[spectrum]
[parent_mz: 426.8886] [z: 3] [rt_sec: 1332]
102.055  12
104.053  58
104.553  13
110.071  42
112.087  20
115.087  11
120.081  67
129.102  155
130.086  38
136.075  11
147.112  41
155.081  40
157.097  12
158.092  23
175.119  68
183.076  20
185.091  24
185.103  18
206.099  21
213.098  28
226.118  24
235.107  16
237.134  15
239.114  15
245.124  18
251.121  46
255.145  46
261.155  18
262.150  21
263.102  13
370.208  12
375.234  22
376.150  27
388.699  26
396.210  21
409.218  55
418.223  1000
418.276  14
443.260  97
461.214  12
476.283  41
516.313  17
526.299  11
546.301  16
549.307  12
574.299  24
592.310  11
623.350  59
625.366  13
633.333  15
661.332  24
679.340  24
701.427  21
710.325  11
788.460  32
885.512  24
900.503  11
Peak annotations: {"147.112": "y1 +K", "261.155": "y2 +N", "516.313": "y5 +GVV", "701.427": "y7 +GK", "788.460": "y8 +S", "885.512": "y9 +P", "443.260": "y9++", "129.102": "y1-H2O", "130.086": "y1-NH3", "251.121": "a2", "104.053": "M immonium", "120.081": "F immonium"}
Rank 1: MFDPSGKGVVNK
Confidence in the match: firm
Molecular formula: C56H91N15O17S | Monoisotopic mass: 1277.6438 Da | Explained intensity: 24% | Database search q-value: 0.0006 | Taxon: Homo sapiens | Precursor neutral mass: 1277.644 Da | Residues the ladder does not order: M1-D3, G6-K7, G8-V10

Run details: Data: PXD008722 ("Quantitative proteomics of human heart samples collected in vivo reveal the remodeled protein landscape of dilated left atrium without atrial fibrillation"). The specimen is from Homo sapiens. Experimental condition: material: right atrium biopsy; clinical group: mitral valve regurgitation; fraction: 3. The peptides result from digestion with trypsin. Peptides were fragmented with HCD and the spectra were recorded on Q Exactive.